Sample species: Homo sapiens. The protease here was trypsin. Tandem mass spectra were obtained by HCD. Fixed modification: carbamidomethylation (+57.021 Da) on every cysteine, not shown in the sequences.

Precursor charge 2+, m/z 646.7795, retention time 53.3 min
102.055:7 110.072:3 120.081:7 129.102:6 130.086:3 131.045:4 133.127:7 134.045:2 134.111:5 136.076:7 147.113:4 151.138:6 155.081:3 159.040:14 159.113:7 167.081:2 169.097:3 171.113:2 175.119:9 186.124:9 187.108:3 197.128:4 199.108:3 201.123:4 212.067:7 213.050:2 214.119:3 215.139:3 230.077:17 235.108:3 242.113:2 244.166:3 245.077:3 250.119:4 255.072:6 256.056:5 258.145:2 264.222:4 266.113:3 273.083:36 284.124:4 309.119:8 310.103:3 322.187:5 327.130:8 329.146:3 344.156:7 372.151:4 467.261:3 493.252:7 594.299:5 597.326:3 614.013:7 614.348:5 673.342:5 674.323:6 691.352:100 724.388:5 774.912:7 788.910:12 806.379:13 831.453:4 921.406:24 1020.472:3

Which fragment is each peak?
175.119 = y1, 322.187 = y2, 493.252 = y4, 594.299 = y5, 691.352 = y6, 806.379 = y7, 921.406 = y8, 1020.472 = y9, 159.040 = b1, 273.083 = b2, 372.151 = b3, 673.342 = y6-H2O, 674.323 = y6-NH3, 255.072 = b2-H2O, 256.056 = b2-NH3, 131.045 = a1, 344.156 = a3, 171.113 = int PT-CO, 186.124 = int NV-CO, 199.108 = int PT, 214.119 = int NV, 329.146 = int NVD, 120.081 = imm F

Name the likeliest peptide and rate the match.
1. (carb)-DNVDDPTGNFR [0.99]

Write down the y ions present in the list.
y1, y2, y4, y5, y6, y7, y8 and y9.

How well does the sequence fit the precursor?
Calculated m/z: 646.7787; error: +1.2 ppm.

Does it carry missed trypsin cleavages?
Zero missed sites.

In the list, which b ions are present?
b1, b2 and b3.